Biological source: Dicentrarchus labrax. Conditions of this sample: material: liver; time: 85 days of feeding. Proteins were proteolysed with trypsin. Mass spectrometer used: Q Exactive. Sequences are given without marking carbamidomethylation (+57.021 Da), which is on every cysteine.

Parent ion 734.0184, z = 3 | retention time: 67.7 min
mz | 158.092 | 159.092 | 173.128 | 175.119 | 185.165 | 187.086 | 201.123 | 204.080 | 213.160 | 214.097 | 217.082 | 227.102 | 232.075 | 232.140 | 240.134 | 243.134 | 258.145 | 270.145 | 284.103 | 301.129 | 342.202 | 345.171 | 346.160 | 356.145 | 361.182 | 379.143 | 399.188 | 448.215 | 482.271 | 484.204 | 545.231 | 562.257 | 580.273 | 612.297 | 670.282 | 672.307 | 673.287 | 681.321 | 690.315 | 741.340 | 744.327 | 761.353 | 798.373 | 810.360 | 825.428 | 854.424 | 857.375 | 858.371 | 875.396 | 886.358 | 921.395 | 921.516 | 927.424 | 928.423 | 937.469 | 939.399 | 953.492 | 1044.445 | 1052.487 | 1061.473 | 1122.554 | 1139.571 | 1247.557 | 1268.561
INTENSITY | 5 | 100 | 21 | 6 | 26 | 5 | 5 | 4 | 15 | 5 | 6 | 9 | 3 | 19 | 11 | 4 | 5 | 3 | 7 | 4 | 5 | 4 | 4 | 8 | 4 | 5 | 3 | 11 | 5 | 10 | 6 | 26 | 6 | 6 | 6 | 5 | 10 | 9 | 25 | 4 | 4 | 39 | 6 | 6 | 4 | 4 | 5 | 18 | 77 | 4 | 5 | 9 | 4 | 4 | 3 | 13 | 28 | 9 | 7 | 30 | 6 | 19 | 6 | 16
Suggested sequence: VLEKPEEQWWNAQNSEGR (firm)
Chemical formula: C96H142N28O32
Mass error: -0.5 ppm
Intensity explained: 75%
Bond coverage: 13 of 17
Protein match: Adapter molecule crk (crk, A0A8P4K6U8)
Protein's organism: Dicentrarchus labrax
Marked peaks: y1-NH3 158.092, immonium W 159.092, y1 175.119, a2 185.165, b2 213.160, internal-SE 217.082, internal-PE 227.102, y2 232.140, internal-EK-H2O 240.134, internal-LE 243.134, internal-EK 258.145, internal-WN 301.129, b3 342.202, internal-PEE 356.145, y3 361.182, y4 448.215, internal-PEEQ 484.204, y5-NH3 545.231, y5 562.257, internal-PEEQW 670.282, y6-H2O 672.307, y6-NH3 673.287, y6 690.315, y7-NH3 744.327, y7 761.353, b7 825.428, y8-NH3 858.371, y8 875.396, b8 953.492, y9-NH3 1044.445, y9 1061.473, b9-NH3 1122.554, b9 1139.571, y10 1247.557